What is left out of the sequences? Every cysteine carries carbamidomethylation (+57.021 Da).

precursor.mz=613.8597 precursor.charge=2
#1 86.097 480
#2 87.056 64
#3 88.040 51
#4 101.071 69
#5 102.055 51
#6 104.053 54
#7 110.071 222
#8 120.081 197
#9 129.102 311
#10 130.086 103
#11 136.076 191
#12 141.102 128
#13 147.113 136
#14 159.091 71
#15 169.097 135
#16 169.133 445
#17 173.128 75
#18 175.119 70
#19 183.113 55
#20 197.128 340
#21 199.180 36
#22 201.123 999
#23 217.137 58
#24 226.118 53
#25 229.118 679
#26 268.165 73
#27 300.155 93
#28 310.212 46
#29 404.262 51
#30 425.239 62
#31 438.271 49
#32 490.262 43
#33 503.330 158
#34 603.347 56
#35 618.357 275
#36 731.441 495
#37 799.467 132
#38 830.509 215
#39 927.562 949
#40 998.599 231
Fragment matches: y(1) (147.113); y(3) (404.262); y(4) (503.330); y(5) (618.357); y(6) (731.441); y(7) (830.509); y(8) (927.562); y(9) (998.599); b(2) (229.118); b(3) (300.155); y(1)-H2O (129.102); y(1)-NH3 (130.086); a(1) (88.040); a(2) (201.123); int AP-CO (141.102); int AP (169.097); int PV-CO (169.133); int PV (197.128); int APV (268.165); int PVI (310.212); int PVID (425.239); Imm-L/I (86.097)
Sequence: DIAPVIDVTRK
P(correct): 0.99
Lower-ranked matches: none found
Modifications: none
Molecular formula: C54H95N15O17
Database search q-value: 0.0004
From protein: 60S ribosomal protein L27a, putative (PF3D7_0618300, C6KT23)
Observed mass: 1225.705 Da
Residues whose order the peaks leave open: D1-I2, T9-R10

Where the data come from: Sample: Plasmodium falciparum 3D7. The protease here was trypsin. The data come from Q Exactive.